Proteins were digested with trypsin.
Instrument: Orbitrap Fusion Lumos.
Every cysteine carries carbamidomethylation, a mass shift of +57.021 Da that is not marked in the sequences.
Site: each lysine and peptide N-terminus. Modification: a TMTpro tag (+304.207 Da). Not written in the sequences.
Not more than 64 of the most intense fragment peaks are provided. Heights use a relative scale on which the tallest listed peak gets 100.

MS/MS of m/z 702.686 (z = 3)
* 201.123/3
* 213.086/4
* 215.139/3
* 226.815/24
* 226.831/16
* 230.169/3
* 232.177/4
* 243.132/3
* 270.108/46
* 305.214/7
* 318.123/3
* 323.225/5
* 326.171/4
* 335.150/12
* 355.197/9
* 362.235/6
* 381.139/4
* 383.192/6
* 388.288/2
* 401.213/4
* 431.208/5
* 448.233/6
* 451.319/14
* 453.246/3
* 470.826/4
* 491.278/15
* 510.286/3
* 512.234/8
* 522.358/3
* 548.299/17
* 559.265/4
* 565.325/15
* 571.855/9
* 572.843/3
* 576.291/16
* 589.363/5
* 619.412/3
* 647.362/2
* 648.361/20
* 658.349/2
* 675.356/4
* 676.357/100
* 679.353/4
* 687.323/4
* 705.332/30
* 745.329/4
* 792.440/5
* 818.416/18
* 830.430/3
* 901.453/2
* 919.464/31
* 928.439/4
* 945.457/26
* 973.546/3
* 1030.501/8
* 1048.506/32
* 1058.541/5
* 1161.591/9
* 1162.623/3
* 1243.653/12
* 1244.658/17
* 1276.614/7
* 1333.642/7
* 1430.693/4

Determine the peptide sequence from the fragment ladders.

Precursor m/z = 702.686, charge = 3+, neutral mass = 2105.036 Da.

y series (read from the C-terminus; start 19.018, water plus a proton):
y2 335.150: +316.132 = a gap consistent with C(+57.02) + R
y3 448.233: +113.083 = L/I
y4 576.291: +128.058 = Q
y5 705.332: +129.041 = E
y6 818.416: +113.084 = L/I
y7 919.464: +101.048 = T
y8 1048.506: +129.042 = E
y9 1161.591: +113.085 = L/I
y10 1276.614: +115.023 = D
y11 1333.642: +57.028 = G
y12 1430.693: +97.051 = P
Step from the last y ion to MH+: 675.35 = an open gap

b series, read from the N-terminus, beginning at a proton (1.007):
b1 362.235: +361.228 = G with the terminal +304.21
b2 491.278: +129.043 = E
b3 548.299: +57.021 = G
b4 676.357: +128.058 = Q
b6 830.430: +154.073 = a gap consistent with G + P
b7 945.457: +115.027 = D
b8 1058.541: +113.084 = L/I

What the steps support is GEGQPGDLETLEQL[gap 316.132]; they leave the rest open. L is written for L/I.

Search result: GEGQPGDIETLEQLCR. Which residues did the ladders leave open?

316.132 Da is C[Carbamidomethyl]R, whose residues add up to 316.132.
Total: 2105.038 Da calculated, 2105.036 Da from the precursor.

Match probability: 99%
Peak assignments: 215.139 (internal-TL), 243.132 (internal-IE), 270.108 (internal-PGD), 305.214 (whole tag), 318.123 (y2-NH3), 335.150 (y2), 362.235 (b1), 383.192 (internal-PGDI), 431.208 (y3-NH3), 448.233 (y3), 491.278 (b2), 512.234 (internal-PGDIE), 548.299 (b3), 559.265 (y4-NH3), 576.291 (y4), 648.361 (a4), 658.349 (b4-H2O), 676.357 (b4), 687.323 (y5-H2O), 705.332 (y5), 818.416 (y6), 830.430 (b6), 901.453 (y7-H2O), 919.464 (y7), 928.439 (b7-NH3), 945.457 (b7), 1030.501 (y8-H2O), 1048.506 (y8), 1058.541 (b8), 1161.591 (y9), 1276.614 (y10), 1333.642 (y11), 1430.693 (y12)